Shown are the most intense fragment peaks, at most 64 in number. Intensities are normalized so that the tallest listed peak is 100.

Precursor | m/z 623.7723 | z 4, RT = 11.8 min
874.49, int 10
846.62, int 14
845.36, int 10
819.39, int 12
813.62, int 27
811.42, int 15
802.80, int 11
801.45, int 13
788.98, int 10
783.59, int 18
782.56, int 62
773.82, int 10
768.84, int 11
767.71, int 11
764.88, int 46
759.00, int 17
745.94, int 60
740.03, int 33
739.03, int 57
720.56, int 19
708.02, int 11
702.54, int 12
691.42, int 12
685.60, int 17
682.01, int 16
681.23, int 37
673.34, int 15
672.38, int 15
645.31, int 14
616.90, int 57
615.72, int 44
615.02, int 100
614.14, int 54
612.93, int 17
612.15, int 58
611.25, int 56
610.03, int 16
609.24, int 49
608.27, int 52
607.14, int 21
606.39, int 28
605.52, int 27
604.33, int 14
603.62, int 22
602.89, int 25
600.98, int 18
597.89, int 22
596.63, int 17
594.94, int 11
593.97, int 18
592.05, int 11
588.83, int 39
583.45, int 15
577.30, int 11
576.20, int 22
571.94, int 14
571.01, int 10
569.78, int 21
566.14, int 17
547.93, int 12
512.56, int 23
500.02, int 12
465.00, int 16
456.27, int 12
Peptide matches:
1. [+57.0215]-AENKGENESDEGDKIQDGENEK (weak)
2. AE[+57.0215]NKGENESDEGDKIQDGENEK (very weak)
3. AENKGE[+57.0215]NESDEGDKIQDGENEK (very weak)
4. AENKGENE[+57.0215]SDEGDKIQDGENEK (very weak)
Same sequence; the site is what is uncertain.
Observed mass: 2491.060 Da
Explained peaks (first sequence): 576.20 (y5), 577.30 (y5 isotope), 616.90 (y11 2+), 681.23 (y12 2+), 691.42 (y6), 739.03 (y13 2+), 745.94 (y20 3+), 782.56 (y14 2+), 819.39 (y7)

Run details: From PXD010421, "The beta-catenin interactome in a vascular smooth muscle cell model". Taxonomy: Rattus norvegicus. Sample conditions: strain: A10 (ATCC CRL-1476); material: aortic vascular smooth muscle cells; medium: high glucose DMEM with 10% fetal bovine serum; treatment: anti-beta-catenin antibody pull-down; extract: immunoprecipitate eluate. The digestion used trypsin. Tandem mass spectra were obtained on LTQ Orbitrap Elite by means of CID fragmentation. Fragment tolerance: 0.5 m/z.